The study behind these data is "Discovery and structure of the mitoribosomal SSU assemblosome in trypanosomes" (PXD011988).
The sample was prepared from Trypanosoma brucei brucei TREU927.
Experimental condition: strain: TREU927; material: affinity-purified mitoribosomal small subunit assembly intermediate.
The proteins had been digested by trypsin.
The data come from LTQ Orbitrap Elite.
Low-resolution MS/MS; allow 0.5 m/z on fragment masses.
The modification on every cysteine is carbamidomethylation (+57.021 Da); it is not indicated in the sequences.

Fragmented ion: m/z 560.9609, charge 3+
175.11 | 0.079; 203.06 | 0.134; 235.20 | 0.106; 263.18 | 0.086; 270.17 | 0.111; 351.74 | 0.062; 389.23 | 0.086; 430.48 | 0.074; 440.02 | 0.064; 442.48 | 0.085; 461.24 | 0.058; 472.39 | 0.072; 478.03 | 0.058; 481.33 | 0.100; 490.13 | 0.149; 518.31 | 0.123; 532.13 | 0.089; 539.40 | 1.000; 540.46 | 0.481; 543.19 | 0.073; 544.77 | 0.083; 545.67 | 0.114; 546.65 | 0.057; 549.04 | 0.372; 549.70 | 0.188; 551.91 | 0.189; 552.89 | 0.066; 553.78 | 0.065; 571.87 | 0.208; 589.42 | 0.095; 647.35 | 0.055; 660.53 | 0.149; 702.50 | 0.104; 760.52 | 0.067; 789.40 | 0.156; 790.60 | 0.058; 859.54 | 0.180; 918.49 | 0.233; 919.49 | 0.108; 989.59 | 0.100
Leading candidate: KRFEESTTYPGPIR
Reliability: 0.90
PTMs: none | Molecular formula: C75H117N21O23 | Theoretical neutral mass: 1679.8631 Da | Error: -1.3 ppm | Cleavages seen: 6 of 13 | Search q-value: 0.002 | From protein: Ubiquitin-like domain-containing protein (Tb03.48O8.680, Q582T9) | Observed mass: 1679.861 Da
Fragment annotation:
175.11 | 0.079 = y1; 203.06 | 0.134 = unknown; 235.20 | 0.106 = unknown; 263.18 | 0.086 = unknown; 270.17 | 0.111 = y2-H2O or y5++; 351.74 | 0.062 = y6++; 389.23 | 0.086 = b6++; 430.48 | 0.074 = unknown; 440.02 | 0.064 = b7++; 442.48 | 0.085 = y4; 461.24 | 0.058 = unknown; 472.39 | 0.072 = unknown; 478.03 | 0.058 = unknown; 481.33 | 0.100 = b8-H2O++; 490.13 | 0.149 = b8++; 518.31 | 0.123 = unknown; 532.13 | 0.089 = unknown; 539.40 | 1.000 = y5; 540.46 | 0.481 = y5 isotope; 543.19 | 0.073 = unknown; 544.77 | 0.083 = unknown; 545.67 | 0.114 = unknown; 546.65 | 0.057 = unknown; 549.04 | 0.372 = unknown; 549.70 | 0.188 = unknown; 551.91 | 0.189 = y10-H2O++; 552.89 | 0.066 = unknown; 553.78 | 0.065 = unknown; 571.87 | 0.208 = b9++; 589.42 | 0.095 = unknown; 647.35 | 0.055 = unknown; 660.53 | 0.149 = unknown; 702.50 | 0.104 = y6; 760.52 | 0.067 = b6-NH3; 789.40 | 0.156 = unknown; 790.60 | 0.058 = unknown; 859.54 | 0.180 = unknown; 918.49 | 0.233 = unknown; 919.49 | 0.108 = unknown; 989.59 | 0.100 = unknown